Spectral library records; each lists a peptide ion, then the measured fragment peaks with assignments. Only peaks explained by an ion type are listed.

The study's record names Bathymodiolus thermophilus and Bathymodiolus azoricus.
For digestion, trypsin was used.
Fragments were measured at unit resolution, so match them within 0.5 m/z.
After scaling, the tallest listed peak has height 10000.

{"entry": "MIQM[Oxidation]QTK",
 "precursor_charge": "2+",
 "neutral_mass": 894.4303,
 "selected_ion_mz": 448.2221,
 "peaks": [[217.1, 3582, "a_2"], [245.2, 1881, "b_2"], [248.1, 328, "y_2"], [326.3, 1433, "y_5++"], [373.3, 522, "b_3"], [523.5, 1539, "y_4"], [524.6, 351, "y_4 iso1"], [633.3, 656, "y_5-H2O"], [648.3, 310, "b_5"], [651.3, 10000, "y_5"], [652.5, 1617, "y_5 iso1"], [764.4, 1058, "y_6"]]}
Confidence: 99%

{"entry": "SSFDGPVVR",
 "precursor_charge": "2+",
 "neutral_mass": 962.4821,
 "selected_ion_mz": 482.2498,
 "peaks": [[175.0, 881, "y_1 or b_2"], [274.3, 384, "y_2"], [304.2, 751, "b_3-H2O"], [395.4, 3296, "y_7++"], [437.1, 2078, "b_4"], [438.1, 631, "b_4 iso1"], [473.4, 10000, "parent-H2O++"], [527.4, 3042, "y_5"], [642.4, 3264, "y_6"], [789.4, 3210, "y_7"]]}
Confidence: 99%

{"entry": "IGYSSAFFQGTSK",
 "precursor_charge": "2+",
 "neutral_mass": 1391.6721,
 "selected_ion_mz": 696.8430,
 "peaks": [[392.3, 2573, "y_4"], [520.3, 2375, "y_5"], [561.4, 1216, "b_6-H2O"], [579.3, 2316, "b_6"], [611.8, 2972, "y_11++"], [667.4, 7208, "y_6"], [688.0, 8100, "parent-H2O++"], [708.4, 1125, "b_7-H2O"], [726.4, 1529, "b_7"], [814.5, 10000, "y_7"], [815.4, 1063, "y_7 iso1"], [873.3, 1053, "b_8"], [885.4, 4640, "y_8"], [972.5, 3310, "y_9"], [1059.5, 4413, "y_10"]]}
Confidence: 99%